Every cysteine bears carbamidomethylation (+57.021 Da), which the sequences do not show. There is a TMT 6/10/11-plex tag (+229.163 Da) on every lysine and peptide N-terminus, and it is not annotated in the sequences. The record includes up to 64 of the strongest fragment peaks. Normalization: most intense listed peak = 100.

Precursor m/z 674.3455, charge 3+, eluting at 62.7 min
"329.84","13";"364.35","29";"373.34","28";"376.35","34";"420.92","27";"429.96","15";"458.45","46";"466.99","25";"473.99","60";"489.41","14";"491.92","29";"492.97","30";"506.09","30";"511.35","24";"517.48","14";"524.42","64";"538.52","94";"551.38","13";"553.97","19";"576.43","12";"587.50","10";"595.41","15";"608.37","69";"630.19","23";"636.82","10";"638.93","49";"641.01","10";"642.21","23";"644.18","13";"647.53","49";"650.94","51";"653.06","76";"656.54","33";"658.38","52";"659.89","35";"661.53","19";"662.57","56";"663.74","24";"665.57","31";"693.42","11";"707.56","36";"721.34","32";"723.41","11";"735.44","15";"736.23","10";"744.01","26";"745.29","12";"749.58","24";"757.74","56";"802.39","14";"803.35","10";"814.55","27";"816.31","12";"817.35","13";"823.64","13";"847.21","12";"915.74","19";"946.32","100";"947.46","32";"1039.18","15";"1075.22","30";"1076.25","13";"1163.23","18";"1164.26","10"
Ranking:
  GSHFSLGCPQLGYAAAR [99%]
Modifications: only the fixed ones; Calculated monoisotopic mass: 2020.0152 Da; Backbone bonds with an ion: 10 of 16; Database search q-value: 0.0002; Source protein: Sphingosine kinase 2 (SPHK2, Q9NRA0); Position in protein: 590-606; Taxon: Homo sapiens; Residues the ladder does not order: G1-H3, P9-Q10, A14-R17
Ion assignments: b4^2 = 329.84; b5^2 = 373.34; b6^2 = 429.96; b7^2 = 458.45; y9^2 = 473.99; b3 = 511.35; b8^2 = 538.52; y5 = 551.38; y10^2 = 553.97; y6 = 608.37; y12^2 = 638.93; b10^2 = 650.94; b4 = 658.38; b11^2 = 707.56; y7 = 721.34; b5 = 745.29; b13^2 = 817.35; y9 = 946.32; y9+i = 947.46

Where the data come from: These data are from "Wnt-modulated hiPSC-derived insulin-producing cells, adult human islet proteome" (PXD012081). Taxonomy: Homo sapiens. Proteins were subjected to digestion with trypsin. The peptide ions were fragmented by CID; the mass spectrometer was Orbitrap Fusion. Fragment tolerance: 0.5 m/z.